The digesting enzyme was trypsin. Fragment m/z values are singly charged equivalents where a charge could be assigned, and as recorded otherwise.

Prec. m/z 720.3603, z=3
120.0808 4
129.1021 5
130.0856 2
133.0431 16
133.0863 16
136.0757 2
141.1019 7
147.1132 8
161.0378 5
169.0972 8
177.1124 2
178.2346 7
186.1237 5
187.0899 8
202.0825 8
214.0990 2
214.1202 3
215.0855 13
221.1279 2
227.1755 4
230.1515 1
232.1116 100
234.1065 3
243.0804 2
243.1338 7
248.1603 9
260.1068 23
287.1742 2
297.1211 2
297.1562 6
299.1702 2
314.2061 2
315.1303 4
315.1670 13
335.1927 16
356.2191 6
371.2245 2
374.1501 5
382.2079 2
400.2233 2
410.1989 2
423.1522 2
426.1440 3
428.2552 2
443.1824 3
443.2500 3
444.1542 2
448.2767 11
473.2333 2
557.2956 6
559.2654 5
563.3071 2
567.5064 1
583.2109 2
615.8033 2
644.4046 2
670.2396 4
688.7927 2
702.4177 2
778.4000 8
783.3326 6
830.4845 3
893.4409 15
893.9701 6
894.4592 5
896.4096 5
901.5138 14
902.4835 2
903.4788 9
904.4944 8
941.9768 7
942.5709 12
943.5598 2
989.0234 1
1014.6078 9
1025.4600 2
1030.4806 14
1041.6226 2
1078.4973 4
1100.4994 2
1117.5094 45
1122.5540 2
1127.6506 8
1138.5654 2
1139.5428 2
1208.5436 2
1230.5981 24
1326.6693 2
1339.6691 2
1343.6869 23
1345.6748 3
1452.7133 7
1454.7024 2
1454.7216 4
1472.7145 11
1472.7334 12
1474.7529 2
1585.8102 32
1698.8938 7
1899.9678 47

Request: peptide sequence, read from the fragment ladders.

Taking the precursor at m/z 720.3603 with its charge of 3+, we get a neutral mass of 2158.059 Da.

Beginning at water plus a proton (19.018), read the y ions from the C-terminus:
y1 147.1132: +128.0954 = K
y2 248.1603: +101.0471 = T
y3 335.1927: +87.0324 = S
y4 448.2767: +113.0840 = L/I
y5 563.3071: +115.0304 = D
y7 778.4000: +215.0929 = a gap (could be N + T, or Q + S, in either order)
y9 1030.4806: +252.0806 = a gap (could be D + H, in either order)
y10 1117.5094: +87.0288 = S
y11 1230.5981: +113.0887 = L/I
y12 1343.6869: +113.0888 = L/I
y13 1472.7145: +129.0276 = E
y14 1585.8102: +113.0957 = L/I
y15 1698.8938: +113.0836 = L/I
y17 1899.9678: +201.0740 = a gap (could be N + S, in either order)
Gap from the last y ion to MH+: 259.10 = a gap (could be C(+57.02) + V, or M + Q, in either order)

b series from the N-terminal end, starting value H+ (1.007):
b2 260.1068: +259.0995 = a gap (could be C(+57.02) + V, or M + Q, in either order)
b3 374.1501: +114.0433 = N

b 374.1501 plus y 1698.8938 differs from the neutral mass plus two protons by 87.03 = S

Together the steps give <259.0995>NSLLELLS<252.0806><215.0929>DLSTK, with each open stretch written as its mass. Each L may be isoleucine.

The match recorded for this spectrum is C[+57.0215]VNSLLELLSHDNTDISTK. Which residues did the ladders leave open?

259.0995 = C[+57.0215]V (calculated 259.099)
252.0806 = HD (calculated 252.086)
215.0929 = NT (calculated 215.091)
Calculated mass 2158.058 Da; observed 2158.059 Da.

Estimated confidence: confident
Identified fragments: y1-18 (129.1021); y1-17 (130.0856); a1 (133.0431); y1 (147.1132); internal VN-28 (186.1237); internal NS (202.0825); internal VN (214.1202); internal LL (227.1755); y2-18 (230.1515); a2 (232.1116); internal LE (243.1338); y2 (248.1603); b2 (260.1068); internal NSL-18 (297.1562); internal SLL (314.2061); internal NSL (315.1670); y3 (335.1927); internal LLE (356.2191); b3 (374.1501); internal SLLE (443.2500); b4-17 (444.1542); y4 (448.2767); y10^2 (559.2654); y5 (563.3071); y11^2 (615.8033); y7 (778.4000); y17-17^2 (941.9768); y9 (1030.4806); y10 (1117.5094); y11 (1230.5981); y12 (1343.6869); y13-18 (1454.7216); y13 (1472.7145); y14 (1585.8102); y15 (1698.8938); y17 (1899.9678)